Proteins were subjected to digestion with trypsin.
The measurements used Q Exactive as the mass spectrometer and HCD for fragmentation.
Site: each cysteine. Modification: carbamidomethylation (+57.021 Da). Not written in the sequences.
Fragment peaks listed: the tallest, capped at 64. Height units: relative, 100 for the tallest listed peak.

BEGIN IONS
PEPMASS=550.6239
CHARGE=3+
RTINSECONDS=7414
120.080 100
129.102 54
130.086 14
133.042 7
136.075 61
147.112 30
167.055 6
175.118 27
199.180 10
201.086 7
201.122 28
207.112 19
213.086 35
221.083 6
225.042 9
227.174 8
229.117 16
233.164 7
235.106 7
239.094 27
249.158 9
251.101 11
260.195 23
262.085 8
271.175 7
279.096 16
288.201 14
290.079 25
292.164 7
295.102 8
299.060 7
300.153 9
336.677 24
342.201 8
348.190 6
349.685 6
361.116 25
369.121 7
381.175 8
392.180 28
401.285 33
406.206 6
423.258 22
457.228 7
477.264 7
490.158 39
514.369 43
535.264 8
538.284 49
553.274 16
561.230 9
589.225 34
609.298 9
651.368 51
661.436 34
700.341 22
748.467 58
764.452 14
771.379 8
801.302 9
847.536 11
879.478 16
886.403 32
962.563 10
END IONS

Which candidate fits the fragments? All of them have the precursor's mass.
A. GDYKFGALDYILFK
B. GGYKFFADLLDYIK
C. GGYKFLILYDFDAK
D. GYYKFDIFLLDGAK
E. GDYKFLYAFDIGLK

GGYKFFADLLDYIK, listed as B.

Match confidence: 0.99
Identified fragments: 120.08 (immonium F), 136.08 (immonium Y), 129.10 (y1-H2O), 651.37 (y5), 538.28 (y4), 886.40 (b8), 147.11 (y1), 392.18 (internal-LDY), 260.20 (y2), 423.26 (y3), 700.34 (b6), 879.48 (y7), 553.27 (b5), 130.09 (y1-NH3), 764.45 (y6), 300.15 (internal-ADL), 535.26 (b5-H2O), 771.38 (b7), 342.20 (internal-DLL), 457.23 (internal-DLLD), 406.21 (b4)